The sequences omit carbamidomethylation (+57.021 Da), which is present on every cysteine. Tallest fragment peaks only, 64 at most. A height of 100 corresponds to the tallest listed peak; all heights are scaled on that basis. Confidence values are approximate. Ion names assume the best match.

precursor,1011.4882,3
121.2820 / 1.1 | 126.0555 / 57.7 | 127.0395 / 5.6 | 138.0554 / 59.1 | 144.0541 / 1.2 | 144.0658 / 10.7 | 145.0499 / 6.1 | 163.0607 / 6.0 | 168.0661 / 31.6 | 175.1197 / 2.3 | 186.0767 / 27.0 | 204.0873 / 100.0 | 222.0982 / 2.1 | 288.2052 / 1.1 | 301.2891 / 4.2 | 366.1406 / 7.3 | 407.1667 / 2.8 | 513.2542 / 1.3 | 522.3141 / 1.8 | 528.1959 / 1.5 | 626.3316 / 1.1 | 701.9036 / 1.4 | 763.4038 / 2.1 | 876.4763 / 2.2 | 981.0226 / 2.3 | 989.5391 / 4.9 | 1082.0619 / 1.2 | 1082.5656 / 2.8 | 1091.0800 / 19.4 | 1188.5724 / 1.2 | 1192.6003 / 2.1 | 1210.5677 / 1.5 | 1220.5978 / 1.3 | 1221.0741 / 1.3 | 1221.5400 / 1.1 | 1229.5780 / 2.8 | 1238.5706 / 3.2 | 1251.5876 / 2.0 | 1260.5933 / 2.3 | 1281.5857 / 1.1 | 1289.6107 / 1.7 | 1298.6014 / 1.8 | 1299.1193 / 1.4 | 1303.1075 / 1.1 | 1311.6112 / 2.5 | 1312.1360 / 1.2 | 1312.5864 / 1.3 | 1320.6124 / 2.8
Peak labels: {"175.12": "y1 +R", "513.25": "y4 +SHN", "626.33": "y5 +L", "763.40": "y6 +H", "876.48": "y7 +L", "701.90": "y12 2+", "138.06": "HexNAc fragment oxonium", "144.07": "HexNAc fragment oxonium", "168.07": "HexNAc-2H2O oxonium", "186.08": "HexNAc-H2O oxonium", "204.09": "HexNAc oxonium", "366.14": "HexHexNAc oxonium", "528.20": "Hex2HexNAc oxonium", "989.54": "Y0 2+", "1091.08": "Y1 2+", "1192.60": "Y2 2+"}
Rank 1: NSFN[Glycan:HexNAc2Hex4]ISNLLVLHLSHNR [90%]
Modifications: an N-glycan of composition HexNAc2Hex4 on N4; Precursor mass error: +6.0 ppm; Explained intensity: 68%; Bond coverage: 6 of 16; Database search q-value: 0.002; Protein: Prolargin (PRELP, P51888); Organism: Homo sapiens; Observed mass: 3031.443 Da; Stretches of unproven order: N1-I5, S6-V10, S14-N16

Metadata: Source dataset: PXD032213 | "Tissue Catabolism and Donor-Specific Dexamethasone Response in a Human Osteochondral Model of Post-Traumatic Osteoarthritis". Organism(s): Homo sapiens. Experimental condition: material: articular cartilage; clinical group: normal (Collins grade 0-1); treatment: no treatment; time: 21 days culture; medium: low-glucose phenol red-free DMEM. The proteins were cleaved with trypsin. Instrument: Q Exactive HF-X; fragmentation: HCD.